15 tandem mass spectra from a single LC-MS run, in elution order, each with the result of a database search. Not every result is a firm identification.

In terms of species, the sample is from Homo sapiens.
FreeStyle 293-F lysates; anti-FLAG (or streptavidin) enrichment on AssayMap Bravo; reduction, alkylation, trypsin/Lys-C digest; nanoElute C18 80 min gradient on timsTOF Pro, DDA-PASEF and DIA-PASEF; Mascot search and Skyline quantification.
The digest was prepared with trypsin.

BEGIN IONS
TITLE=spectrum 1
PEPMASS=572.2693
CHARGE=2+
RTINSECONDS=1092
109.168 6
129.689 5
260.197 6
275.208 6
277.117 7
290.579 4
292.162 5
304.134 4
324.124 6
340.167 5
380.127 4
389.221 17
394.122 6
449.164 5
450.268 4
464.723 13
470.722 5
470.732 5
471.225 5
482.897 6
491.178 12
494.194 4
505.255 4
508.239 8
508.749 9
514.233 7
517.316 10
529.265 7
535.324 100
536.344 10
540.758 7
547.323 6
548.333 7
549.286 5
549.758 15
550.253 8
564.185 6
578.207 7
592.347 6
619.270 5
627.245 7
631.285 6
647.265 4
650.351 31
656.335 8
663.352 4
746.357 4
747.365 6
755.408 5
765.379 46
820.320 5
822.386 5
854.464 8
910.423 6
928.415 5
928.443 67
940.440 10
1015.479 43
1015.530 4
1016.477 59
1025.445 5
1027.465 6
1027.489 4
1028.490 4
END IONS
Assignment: no reliable match

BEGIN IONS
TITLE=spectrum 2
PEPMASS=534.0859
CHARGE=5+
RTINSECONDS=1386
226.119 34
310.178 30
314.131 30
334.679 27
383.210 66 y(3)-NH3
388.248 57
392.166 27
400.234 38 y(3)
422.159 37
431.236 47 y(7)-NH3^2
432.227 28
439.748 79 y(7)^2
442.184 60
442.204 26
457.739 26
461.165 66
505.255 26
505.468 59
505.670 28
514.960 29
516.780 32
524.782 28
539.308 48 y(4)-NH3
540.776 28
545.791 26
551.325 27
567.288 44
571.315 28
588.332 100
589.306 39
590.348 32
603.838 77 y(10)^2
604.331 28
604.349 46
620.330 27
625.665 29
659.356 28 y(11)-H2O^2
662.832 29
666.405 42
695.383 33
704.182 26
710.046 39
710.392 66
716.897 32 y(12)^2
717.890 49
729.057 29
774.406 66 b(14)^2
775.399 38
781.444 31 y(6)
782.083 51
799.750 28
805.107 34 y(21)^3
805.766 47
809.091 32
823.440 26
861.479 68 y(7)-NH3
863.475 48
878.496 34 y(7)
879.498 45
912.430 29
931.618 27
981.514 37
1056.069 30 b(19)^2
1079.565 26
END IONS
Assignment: [Carbamidomethyl]-VPASQPRPESKPESQIPPQRPQR
Chance of being right: 30%
Competing matches: none

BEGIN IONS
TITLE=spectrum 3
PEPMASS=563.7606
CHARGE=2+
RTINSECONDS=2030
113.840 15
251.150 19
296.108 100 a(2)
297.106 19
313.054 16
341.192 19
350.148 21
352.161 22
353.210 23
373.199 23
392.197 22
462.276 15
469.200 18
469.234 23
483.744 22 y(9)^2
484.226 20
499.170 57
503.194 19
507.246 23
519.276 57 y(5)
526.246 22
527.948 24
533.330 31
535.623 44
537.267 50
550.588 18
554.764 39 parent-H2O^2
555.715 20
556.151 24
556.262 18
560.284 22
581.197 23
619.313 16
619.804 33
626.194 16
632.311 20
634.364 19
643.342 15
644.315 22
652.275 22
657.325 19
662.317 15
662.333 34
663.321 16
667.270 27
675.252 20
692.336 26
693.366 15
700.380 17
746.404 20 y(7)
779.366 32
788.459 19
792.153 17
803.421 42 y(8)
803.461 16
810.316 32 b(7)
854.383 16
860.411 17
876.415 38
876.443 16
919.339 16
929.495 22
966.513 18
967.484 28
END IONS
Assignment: C[Carbamidomethyl]YGNISDLGK
Chance of being right: 55%
Competing matches: none

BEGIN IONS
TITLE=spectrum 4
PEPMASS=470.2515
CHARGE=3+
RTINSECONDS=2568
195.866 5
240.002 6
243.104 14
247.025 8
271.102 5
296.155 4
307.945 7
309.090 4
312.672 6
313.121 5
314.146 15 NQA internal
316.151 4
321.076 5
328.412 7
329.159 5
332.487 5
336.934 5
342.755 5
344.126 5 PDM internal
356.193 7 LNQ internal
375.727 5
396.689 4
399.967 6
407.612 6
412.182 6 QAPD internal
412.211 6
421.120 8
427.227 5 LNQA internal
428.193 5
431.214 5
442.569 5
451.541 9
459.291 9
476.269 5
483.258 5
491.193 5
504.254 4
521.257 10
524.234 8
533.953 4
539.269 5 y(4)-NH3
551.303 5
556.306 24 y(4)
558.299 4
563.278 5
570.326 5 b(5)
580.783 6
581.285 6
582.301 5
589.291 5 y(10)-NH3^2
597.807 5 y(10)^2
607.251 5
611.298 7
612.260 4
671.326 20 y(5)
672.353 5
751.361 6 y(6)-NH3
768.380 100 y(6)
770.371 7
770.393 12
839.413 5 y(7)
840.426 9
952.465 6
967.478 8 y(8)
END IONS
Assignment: TLLNQAPDMLHR
Chance of being right: 99%
Competing matches: none
Modifications: none
Theoretical neutral mass: 1407.7293 Da
Precursor mass error: +2.4 ppm
Explained intensity: 43%

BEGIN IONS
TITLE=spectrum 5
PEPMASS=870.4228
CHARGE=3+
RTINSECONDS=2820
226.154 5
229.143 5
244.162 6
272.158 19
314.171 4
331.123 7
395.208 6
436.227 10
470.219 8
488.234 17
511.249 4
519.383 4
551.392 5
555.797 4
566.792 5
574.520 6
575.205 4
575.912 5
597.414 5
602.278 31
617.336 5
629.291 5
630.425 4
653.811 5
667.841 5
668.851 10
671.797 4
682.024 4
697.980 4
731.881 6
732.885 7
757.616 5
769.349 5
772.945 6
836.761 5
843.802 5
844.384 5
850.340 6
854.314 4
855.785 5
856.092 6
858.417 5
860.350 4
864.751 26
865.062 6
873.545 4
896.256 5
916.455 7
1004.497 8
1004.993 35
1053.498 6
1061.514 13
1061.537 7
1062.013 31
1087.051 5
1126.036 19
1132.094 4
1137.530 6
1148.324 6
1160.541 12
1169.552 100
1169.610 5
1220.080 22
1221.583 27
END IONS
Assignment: not identified

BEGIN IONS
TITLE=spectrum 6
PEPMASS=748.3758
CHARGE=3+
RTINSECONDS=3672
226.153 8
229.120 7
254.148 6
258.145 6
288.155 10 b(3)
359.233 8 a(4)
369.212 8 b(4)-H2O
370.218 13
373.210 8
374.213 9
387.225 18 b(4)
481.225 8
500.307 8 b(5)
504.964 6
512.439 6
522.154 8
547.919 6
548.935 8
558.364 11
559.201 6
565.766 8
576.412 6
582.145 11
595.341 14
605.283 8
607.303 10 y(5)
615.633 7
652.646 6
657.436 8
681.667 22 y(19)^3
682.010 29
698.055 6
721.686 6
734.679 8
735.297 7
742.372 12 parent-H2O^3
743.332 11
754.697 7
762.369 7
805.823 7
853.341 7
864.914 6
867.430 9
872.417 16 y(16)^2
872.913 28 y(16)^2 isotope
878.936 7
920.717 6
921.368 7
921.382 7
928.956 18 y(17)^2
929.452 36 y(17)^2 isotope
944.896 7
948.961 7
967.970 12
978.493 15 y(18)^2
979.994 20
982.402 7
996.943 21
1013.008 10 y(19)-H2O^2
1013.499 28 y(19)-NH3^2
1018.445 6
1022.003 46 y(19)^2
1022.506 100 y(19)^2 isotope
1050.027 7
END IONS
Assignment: SLSVLSSSTIIANPDIPEAYK and a calcium ion in place of two protons (+37.947 Da), position not fixed by the fragments
Chance of being right: 35%
Competing matches: none

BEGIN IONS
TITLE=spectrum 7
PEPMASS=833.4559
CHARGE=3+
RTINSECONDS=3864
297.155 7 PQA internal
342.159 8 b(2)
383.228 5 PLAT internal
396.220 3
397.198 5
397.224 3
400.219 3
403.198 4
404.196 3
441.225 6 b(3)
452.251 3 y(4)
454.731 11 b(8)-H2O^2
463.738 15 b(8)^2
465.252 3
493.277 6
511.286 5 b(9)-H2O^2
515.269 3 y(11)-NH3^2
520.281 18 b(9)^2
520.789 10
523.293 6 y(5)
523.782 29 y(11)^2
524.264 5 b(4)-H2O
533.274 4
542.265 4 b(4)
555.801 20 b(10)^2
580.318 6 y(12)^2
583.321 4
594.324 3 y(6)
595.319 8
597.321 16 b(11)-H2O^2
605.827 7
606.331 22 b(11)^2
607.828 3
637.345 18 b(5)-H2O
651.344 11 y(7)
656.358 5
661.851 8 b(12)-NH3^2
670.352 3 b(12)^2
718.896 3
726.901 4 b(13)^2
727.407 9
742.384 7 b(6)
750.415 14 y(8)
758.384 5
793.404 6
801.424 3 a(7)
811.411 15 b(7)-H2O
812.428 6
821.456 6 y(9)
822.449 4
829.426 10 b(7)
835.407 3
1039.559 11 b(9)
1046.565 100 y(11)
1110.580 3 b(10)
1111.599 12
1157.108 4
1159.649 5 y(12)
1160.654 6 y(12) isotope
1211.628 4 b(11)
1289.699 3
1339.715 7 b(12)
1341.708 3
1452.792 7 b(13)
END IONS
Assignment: [Carbamidomethyl]-HFVTISSPLATQIPQAVGAAYAAK
Chance of being right: 50%
Competing matches: H[Carbamidomethyl]FVTISSPLATQIPQAVGAAYAAK (20%)
The peaks do not settle the modification site.

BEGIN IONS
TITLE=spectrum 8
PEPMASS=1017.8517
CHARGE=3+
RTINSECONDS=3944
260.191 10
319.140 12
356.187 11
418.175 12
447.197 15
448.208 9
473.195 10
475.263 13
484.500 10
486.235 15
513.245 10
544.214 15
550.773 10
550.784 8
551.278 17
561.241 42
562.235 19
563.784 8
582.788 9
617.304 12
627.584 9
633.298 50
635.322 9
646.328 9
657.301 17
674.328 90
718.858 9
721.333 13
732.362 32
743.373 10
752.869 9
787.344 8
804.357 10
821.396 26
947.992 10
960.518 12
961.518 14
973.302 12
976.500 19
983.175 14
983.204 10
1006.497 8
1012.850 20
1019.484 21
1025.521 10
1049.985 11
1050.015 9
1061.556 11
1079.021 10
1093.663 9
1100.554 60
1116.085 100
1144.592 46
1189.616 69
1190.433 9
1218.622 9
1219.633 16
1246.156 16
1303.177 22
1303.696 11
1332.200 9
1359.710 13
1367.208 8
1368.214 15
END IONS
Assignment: none found

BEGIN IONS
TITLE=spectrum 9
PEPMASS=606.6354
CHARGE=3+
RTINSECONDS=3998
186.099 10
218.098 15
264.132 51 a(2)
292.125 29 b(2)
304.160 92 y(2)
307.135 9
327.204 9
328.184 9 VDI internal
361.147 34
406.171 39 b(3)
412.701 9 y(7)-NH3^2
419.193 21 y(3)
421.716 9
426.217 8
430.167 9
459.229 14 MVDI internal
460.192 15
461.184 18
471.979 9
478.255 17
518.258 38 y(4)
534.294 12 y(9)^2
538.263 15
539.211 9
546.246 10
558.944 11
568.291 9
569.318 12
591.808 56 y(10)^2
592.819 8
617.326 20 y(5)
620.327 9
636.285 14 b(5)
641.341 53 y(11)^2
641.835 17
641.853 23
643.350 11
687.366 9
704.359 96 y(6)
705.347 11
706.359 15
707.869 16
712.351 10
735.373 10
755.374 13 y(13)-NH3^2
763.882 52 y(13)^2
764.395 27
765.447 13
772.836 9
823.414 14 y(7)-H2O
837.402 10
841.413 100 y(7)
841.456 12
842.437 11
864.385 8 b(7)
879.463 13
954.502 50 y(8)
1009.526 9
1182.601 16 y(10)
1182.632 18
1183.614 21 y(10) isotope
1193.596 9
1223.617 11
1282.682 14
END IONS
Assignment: [Carbamidomethyl]-AYNMVDIIHSVVDER
Chance of being right: 65%
Competing matches: none

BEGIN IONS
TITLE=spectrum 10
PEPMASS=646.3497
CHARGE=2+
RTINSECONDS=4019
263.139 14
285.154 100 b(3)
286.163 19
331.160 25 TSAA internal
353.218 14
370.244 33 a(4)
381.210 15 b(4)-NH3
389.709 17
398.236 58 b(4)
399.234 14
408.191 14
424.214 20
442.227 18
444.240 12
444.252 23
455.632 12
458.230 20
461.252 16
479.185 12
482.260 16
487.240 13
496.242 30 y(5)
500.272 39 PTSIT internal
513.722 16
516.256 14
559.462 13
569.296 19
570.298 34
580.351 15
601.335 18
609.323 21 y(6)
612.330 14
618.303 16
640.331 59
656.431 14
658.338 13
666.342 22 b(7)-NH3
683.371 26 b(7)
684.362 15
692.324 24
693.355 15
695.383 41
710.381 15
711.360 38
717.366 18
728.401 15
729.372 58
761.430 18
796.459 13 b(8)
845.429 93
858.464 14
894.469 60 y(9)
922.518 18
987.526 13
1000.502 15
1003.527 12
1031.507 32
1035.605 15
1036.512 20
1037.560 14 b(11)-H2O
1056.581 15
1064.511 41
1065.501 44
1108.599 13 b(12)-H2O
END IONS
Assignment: GLNLPTSITSAAF
Chance of being right: 65%
Competing matches: none

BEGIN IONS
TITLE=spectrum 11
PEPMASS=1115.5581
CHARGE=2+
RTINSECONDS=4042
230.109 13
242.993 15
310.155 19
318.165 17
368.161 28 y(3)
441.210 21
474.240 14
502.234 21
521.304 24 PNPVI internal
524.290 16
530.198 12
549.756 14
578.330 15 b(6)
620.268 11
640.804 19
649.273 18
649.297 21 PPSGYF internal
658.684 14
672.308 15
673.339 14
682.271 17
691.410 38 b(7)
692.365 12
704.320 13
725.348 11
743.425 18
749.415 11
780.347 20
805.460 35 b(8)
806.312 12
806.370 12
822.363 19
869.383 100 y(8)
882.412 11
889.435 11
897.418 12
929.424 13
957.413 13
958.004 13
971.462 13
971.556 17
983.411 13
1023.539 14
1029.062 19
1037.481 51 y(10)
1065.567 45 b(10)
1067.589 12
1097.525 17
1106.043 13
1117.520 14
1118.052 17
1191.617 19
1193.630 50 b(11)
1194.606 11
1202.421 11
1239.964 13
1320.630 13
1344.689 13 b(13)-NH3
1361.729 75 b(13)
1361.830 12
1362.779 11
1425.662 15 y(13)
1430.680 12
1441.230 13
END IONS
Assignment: AVPNPVINPYQPAPPSGYFMA
Chance of being right: 90%
Competing matches: none
Modifications: none
Theoretical neutral mass: 2229.0929 Da
Precursor mass error: +3.9 ppm
Explained intensity: 41%

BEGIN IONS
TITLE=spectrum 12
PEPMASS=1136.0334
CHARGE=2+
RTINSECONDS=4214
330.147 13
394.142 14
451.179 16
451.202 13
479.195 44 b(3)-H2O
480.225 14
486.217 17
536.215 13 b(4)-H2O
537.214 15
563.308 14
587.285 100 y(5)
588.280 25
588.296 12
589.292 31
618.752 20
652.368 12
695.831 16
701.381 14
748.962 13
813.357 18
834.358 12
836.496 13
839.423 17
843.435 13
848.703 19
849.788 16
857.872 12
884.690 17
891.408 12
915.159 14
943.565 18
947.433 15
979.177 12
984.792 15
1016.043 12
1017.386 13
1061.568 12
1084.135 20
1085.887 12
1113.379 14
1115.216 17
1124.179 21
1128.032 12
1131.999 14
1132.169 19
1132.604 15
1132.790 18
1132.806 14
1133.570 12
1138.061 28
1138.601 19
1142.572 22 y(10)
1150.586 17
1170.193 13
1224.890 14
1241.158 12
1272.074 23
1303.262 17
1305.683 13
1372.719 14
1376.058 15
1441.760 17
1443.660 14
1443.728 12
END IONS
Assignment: [Carbamidomethyl]-EYFGEFGEIEAIELPMDPK
Chance of being right: 35%
Competing matches: none

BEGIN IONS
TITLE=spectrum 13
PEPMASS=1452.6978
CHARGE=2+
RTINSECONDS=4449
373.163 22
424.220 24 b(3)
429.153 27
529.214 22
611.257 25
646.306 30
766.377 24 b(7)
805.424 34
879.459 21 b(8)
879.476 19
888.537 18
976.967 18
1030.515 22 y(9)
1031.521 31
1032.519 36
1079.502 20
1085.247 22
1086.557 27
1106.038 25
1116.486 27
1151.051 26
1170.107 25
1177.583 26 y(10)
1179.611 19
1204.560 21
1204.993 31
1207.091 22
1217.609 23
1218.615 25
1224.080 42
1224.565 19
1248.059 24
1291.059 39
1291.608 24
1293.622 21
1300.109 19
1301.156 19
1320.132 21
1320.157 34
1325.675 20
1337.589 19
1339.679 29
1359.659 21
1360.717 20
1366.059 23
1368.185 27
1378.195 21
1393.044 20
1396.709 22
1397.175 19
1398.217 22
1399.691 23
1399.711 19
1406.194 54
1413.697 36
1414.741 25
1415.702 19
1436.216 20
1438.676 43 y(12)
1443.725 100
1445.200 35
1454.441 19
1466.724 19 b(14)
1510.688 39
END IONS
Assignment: IFYVGDAIC[Carbamidomethyl]TIAAATC[Carbamidomethyl]FPEPFINEGK
Chance of being right: 55%
Competing matches: none

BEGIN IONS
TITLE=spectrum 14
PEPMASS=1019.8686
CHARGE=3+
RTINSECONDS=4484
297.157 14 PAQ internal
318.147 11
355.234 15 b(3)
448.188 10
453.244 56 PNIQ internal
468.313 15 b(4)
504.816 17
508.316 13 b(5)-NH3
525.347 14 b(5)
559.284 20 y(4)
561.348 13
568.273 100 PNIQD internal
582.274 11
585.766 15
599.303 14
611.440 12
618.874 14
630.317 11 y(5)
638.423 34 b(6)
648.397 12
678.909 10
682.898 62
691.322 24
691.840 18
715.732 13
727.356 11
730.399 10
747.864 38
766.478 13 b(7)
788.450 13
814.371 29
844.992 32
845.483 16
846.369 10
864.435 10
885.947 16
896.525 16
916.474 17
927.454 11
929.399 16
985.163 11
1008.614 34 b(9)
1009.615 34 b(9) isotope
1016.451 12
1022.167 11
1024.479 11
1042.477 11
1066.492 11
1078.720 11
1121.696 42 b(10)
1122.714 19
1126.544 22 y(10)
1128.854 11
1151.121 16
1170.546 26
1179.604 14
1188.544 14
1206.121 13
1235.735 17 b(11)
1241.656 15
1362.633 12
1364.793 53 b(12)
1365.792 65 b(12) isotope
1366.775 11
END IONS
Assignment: QILLGIQELLNEPNIQDPAQAEAYTIY
Chance of being right: 90%
Competing matches: none
Modifications: none
Theoretical neutral mass: 3056.5706 Da
Precursor mass error: +4.4 ppm
Explained intensity: 44%

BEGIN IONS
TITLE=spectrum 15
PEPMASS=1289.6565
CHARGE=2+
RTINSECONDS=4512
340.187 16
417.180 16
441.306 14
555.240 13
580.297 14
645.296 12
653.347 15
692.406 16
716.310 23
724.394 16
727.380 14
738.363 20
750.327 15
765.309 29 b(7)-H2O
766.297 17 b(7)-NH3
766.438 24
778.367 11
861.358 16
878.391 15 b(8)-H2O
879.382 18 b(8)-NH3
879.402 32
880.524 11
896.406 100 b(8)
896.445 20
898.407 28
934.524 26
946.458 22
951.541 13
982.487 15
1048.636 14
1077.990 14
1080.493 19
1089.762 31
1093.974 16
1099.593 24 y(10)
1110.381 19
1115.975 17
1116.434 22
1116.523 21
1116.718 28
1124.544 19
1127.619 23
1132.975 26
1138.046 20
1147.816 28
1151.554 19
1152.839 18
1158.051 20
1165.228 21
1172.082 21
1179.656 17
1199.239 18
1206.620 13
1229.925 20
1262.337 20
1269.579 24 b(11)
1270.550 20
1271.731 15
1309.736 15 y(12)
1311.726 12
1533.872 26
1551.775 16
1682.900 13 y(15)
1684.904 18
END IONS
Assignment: YTNSSTEIPEFPIAPEIALELLM
Chance of being right: 60%
Competing matches: none